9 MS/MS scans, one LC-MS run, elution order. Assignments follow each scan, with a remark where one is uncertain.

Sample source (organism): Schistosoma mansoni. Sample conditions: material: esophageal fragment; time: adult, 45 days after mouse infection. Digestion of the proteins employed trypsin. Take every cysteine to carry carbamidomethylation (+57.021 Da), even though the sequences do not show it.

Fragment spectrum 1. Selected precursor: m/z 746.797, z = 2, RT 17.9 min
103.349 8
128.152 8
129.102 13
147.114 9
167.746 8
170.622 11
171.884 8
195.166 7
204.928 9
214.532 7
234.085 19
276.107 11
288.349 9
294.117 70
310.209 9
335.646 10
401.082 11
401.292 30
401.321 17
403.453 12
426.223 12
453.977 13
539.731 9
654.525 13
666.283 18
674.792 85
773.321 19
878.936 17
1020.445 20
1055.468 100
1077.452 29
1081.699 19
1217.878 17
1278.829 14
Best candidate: no confident match

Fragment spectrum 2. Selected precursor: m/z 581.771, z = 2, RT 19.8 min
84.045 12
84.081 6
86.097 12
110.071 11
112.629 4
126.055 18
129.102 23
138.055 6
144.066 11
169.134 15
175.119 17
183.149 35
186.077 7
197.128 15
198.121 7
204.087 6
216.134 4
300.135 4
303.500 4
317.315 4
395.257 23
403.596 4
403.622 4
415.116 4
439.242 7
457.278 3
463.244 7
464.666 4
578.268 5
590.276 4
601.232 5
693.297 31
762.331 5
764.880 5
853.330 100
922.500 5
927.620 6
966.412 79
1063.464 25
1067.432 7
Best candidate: no peptide assigned

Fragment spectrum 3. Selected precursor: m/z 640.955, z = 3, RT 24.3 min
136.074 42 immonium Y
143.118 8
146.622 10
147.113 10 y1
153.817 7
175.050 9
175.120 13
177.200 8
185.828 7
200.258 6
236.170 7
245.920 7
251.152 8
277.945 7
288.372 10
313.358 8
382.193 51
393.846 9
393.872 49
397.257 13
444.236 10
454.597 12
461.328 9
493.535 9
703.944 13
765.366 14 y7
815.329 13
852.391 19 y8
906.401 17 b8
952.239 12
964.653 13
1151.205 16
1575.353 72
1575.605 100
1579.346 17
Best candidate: KNCTTATEYSDSDSTIK [0.90]
Chemical formula: C77H125N21O34S
Monoisotopic mass: 1919.8419 Da

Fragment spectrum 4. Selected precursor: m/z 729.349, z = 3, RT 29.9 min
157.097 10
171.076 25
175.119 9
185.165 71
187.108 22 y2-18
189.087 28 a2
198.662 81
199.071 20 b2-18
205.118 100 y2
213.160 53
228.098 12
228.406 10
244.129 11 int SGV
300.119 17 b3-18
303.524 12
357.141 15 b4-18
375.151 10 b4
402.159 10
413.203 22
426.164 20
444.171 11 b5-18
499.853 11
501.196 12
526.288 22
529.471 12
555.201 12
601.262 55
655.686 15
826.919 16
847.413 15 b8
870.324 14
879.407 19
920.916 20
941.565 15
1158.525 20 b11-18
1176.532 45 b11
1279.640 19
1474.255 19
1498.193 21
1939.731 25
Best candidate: ESTGSEKKDDVSSSSTSGVLVS [0.60]

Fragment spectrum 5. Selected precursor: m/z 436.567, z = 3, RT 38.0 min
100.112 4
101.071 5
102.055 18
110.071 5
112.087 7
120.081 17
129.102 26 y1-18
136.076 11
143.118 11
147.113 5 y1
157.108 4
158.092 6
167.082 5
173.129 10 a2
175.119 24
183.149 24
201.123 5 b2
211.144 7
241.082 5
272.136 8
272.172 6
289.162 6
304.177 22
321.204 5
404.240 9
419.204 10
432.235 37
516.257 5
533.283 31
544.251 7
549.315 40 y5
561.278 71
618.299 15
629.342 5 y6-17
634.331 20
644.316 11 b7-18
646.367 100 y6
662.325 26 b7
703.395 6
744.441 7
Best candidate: LSGVSSMPTTSIK [0.50]

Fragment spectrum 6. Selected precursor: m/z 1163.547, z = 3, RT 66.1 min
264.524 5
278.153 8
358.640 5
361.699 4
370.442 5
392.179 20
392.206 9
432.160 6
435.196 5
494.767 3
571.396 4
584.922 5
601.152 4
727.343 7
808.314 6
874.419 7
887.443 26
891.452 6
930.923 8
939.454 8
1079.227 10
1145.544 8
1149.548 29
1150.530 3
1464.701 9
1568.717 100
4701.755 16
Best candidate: not identified

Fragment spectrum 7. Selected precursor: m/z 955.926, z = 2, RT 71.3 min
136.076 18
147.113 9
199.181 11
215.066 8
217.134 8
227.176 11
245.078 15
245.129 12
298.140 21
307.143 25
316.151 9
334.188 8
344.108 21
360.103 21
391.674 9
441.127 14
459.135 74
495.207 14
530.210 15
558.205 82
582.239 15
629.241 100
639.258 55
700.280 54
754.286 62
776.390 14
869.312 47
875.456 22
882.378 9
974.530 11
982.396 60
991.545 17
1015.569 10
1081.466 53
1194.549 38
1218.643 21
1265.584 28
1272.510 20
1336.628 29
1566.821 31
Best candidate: unassigned

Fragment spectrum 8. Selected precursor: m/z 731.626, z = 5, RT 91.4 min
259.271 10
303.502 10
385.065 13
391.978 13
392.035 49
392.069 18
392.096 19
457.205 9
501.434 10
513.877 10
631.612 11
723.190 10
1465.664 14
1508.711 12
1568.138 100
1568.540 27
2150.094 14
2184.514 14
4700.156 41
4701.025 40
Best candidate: unidentified

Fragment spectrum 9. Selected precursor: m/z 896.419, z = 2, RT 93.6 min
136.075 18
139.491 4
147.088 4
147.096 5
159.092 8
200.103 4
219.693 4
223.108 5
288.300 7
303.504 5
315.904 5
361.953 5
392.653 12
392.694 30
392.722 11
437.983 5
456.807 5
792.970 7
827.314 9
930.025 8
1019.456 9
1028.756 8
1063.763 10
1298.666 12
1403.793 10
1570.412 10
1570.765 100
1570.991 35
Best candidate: unknown